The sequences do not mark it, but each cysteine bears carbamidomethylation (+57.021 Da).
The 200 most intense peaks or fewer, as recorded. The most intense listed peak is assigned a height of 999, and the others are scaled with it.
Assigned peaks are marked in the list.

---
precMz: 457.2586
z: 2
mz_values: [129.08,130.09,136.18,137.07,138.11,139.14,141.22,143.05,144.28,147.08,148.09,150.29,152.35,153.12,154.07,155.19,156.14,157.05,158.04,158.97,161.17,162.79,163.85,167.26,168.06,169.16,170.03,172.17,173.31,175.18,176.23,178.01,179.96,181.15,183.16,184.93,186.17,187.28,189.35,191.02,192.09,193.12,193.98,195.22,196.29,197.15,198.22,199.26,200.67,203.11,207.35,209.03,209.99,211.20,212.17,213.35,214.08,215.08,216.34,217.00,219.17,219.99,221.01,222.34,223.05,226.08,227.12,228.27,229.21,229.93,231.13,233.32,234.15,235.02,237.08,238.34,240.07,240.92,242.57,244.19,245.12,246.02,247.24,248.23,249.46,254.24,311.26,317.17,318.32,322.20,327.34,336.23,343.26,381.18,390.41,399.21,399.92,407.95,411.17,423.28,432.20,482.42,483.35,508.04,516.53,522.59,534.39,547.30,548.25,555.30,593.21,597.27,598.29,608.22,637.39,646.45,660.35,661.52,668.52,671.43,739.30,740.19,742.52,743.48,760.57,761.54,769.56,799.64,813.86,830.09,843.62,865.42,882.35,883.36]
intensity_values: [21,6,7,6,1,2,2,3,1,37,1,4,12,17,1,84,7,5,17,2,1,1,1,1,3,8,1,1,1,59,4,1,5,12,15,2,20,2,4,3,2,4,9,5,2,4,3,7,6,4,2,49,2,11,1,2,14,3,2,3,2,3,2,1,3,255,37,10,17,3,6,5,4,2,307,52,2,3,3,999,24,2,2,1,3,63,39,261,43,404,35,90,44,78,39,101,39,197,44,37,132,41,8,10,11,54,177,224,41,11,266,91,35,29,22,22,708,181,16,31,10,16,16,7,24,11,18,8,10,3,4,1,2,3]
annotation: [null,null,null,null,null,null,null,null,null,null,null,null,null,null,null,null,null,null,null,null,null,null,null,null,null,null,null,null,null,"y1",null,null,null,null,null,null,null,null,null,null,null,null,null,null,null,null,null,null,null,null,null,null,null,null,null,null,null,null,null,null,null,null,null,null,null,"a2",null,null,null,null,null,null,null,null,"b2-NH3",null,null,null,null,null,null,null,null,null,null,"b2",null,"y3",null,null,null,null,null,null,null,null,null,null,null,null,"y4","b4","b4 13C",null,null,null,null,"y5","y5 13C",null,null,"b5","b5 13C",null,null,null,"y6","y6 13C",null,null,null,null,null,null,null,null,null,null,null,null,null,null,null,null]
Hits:
1) [+26.0157]-VKIDDAAR (more likely than not)
Observed mass: 912.503 Da

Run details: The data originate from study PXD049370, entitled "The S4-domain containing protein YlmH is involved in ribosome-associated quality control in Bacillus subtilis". Source species: Bacillus subtilis subsp. subtilis str. 168. Conditions of this sample: strain: 168; material: cells; medium: LB; extract: anti-FLAG affinity pull-down, in-gel tryptic digest. Proteolytic enzyme: trypsin. Instrument: Q Exactive Plus. Fragment masses are of low resolution, good to about 0.5 m/z.